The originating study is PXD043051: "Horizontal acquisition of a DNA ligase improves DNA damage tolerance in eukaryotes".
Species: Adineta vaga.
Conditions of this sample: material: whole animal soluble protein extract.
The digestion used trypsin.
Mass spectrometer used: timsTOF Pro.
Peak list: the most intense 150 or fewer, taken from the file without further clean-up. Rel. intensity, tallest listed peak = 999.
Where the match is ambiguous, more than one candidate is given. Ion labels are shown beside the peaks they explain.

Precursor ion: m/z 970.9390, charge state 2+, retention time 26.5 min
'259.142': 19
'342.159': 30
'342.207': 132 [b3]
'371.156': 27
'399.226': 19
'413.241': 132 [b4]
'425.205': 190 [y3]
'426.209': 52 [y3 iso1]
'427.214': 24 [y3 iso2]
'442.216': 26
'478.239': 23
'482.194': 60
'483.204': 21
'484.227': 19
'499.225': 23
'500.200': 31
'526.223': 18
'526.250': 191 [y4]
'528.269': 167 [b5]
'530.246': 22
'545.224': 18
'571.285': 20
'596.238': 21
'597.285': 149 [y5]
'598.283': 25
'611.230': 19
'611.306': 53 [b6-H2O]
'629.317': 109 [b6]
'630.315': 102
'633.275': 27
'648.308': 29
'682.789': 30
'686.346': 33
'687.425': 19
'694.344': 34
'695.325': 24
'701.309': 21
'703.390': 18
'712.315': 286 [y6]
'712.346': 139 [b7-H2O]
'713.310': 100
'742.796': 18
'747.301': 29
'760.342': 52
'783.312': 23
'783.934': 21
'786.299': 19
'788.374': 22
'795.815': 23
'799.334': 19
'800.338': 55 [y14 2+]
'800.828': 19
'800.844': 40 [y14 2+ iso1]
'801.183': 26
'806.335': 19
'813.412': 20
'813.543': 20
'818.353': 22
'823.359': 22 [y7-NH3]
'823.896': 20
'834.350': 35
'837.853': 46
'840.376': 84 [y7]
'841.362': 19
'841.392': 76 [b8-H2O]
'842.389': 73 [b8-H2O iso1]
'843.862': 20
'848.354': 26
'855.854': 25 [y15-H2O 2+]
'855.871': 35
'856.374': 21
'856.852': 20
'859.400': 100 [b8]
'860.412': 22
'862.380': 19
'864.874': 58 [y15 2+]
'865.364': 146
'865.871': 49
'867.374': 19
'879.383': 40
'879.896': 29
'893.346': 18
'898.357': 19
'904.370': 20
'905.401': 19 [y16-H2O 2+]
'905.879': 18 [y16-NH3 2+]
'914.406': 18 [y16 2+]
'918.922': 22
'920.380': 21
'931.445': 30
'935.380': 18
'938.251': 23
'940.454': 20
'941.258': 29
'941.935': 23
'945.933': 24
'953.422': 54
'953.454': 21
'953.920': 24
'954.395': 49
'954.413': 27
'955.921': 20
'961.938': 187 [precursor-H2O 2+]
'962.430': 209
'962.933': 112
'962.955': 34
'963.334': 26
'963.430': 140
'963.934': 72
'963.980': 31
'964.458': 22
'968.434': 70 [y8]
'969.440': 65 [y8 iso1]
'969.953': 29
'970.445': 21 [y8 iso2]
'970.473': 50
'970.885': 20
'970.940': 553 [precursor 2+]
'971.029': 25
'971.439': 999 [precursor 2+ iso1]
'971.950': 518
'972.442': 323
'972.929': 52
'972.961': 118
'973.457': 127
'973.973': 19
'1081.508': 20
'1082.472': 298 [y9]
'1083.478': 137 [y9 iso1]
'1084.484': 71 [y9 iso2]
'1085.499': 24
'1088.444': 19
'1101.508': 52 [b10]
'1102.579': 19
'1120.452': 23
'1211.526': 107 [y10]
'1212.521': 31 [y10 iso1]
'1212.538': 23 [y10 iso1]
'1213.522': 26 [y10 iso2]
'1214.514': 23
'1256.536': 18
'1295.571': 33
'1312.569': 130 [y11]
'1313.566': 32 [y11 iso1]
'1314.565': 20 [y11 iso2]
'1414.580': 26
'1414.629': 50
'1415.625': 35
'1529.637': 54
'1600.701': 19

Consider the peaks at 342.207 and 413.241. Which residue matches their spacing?
It works out to 71.034, which fits alanine (A) (residue mass 71.037).

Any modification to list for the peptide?
Affirmative: deamidation on N12.

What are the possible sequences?
IVEADTTENQQN[Deamidated]ATYDK (0.99)

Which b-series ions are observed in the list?
b3, b4, b5, b6, b8 and b10.

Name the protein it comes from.
Sodium/potassium-transporting ATPase subunit alpha (EDS130_LOCUS7009, A0A813VFH9, Adineta ricciae), residues 382 to 398 (other genes whose proteins hold it: 14).

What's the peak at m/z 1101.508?
The ion b10 gives the peak at m/z 1101.508; it corresponds to the first 10 residues (IVEADTTENQ), charge 1+.

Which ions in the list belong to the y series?
y3, y4, y5, y6, y7, y8, y9, y10, y11, y14, y15 and y16.